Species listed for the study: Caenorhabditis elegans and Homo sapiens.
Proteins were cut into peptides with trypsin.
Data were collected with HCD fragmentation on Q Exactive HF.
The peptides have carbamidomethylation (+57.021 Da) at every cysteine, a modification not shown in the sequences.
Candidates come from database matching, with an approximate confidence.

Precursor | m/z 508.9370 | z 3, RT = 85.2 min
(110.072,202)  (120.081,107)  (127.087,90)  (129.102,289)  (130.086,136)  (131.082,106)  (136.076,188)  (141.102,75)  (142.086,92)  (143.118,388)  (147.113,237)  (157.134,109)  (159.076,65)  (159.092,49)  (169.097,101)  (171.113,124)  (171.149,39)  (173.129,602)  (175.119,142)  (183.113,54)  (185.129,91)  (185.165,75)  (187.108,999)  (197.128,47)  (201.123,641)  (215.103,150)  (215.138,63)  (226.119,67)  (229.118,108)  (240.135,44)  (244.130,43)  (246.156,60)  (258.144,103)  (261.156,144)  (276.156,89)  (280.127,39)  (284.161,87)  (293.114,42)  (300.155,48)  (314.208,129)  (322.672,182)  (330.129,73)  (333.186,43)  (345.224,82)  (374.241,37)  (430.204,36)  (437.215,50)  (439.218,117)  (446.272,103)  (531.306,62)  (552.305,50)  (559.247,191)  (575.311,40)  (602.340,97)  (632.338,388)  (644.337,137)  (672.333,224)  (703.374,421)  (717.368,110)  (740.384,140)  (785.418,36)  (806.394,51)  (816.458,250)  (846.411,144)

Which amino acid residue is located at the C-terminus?
Lysine (K).

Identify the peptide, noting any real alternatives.
SADREIISTLYEK - confident

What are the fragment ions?
- y1-H2O, 129.102
- y1, 147.113
- b6, 672.333
- b5, 559.247
- imm Y, 136.076
- y6, 740.384
- a6, 644.337
- y1-NH3, 130.086
- y3, 439.218
- a2, 131.082
- y2-H2O, 258.144
- y2, 276.156
- b2, 159.076
- y4, 552.305
- b5++, 280.127
- b7, 785.418
- b4, 430.204
Looks chimeric with: GLEDAWVAR [z=2] - b2 171.113, y1 175.119, y2 246.156, b3 300.155, y3 345.224, y4 531.306, y5 602.340, y6 717.368, y7 846.411